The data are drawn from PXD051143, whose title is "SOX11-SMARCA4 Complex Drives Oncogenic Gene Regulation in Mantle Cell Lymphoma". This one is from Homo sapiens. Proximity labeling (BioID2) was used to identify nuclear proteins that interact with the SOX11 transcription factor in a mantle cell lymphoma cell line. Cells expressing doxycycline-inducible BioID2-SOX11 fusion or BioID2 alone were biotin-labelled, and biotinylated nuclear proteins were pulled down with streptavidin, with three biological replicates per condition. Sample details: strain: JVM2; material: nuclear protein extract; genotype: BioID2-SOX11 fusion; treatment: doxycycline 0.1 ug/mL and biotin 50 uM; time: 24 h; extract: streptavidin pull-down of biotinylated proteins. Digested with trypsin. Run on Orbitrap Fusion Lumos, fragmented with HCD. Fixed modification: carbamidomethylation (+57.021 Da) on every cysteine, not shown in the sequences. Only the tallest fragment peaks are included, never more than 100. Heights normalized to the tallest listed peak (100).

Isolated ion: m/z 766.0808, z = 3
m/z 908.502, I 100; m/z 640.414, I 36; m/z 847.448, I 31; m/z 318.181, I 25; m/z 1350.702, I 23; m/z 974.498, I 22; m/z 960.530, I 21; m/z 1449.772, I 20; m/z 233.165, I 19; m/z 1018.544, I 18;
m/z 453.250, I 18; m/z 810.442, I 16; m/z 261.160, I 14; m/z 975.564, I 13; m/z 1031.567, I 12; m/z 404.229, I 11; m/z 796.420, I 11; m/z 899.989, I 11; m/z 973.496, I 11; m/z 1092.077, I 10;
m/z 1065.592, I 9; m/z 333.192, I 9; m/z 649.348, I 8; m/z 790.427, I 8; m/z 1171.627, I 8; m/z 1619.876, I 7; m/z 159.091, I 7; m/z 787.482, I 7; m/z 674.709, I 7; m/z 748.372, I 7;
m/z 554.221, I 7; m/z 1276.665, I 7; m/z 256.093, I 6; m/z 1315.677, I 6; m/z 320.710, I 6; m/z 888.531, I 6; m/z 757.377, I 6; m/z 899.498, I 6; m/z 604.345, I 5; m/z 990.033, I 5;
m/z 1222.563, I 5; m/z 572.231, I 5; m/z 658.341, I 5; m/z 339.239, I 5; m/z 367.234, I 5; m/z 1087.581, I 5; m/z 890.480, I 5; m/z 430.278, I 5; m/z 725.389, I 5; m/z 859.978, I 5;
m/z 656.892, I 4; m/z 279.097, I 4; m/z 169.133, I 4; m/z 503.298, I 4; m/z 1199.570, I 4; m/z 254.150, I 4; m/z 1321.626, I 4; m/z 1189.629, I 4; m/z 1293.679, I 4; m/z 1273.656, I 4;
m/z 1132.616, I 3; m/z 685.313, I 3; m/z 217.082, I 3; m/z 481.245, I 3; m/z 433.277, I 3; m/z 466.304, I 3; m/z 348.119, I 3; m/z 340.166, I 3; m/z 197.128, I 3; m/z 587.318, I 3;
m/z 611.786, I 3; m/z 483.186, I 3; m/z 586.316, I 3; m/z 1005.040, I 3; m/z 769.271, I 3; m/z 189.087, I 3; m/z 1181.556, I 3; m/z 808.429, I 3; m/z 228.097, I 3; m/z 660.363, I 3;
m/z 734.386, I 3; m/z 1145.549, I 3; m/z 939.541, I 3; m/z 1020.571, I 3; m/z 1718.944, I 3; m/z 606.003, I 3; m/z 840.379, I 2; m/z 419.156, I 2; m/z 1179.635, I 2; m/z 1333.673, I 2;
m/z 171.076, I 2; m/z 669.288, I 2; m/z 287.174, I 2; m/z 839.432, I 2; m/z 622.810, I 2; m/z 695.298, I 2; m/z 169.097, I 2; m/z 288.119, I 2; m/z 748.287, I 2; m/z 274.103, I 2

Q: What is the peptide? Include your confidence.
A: IFGYPVGIVGNNGVLFSESAKK (confidence 0.99)

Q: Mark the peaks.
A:
| m/z | ion |
|---|---|
| 433.28 | y4 |
| 649.35 | y6 |
| 796.42 | y7 |
| 1065.59 | y10 |
| 1179.64 | y11 |
| 1293.68 | y12 |
| 1350.70 | y13 |
| 1449.77 | y14 |
| 725.39 | y14(2+) |
| 1619.88 | y16 |
| 810.44 | y16(2+) |
| 1718.94 | y17 |
| 859.98 | y17(2+) |
| 908.50 | y18(2+) |
| 990.03 | y19(2+) |
| 1018.54 | y20(2+) |
| 1092.08 | y21(2+) |
| 261.16 | b2 |
| 318.18 | b3 |
| 481.25 | b4 |
| 734.39 | b7 |
| 1333.67 | y13-NH3 |
| 899.50 | y18-H2O(2+) |
| 899.99 | y18-NH3(2+) |
| 233.17 | a2 |
| 453.25 | a4 |
| 169.13 | int PV-CO |
| 189.09 | int SE-CO |
| 197.13 | int PV |
| 217.08 | int SE |
| 254.15 | int PVG |
| 288.12 | int ESA |
| 367.23 | int PVGI |
| 466.30 | int PVGIV |

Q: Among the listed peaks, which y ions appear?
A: y4, y6, y7, y10, y11, y12, y13, y14, y16, y17, y18, y19, y20 and y21.

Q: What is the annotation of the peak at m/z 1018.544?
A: The m/z 1018.544 peak is y20(2+), meaning the last 20 residues (GYPVGIVGNNGVLFSESAKK), charge 2+.

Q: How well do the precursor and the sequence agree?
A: The theoretical m/z is 766.0827, which gives an error of -2.5 ppm.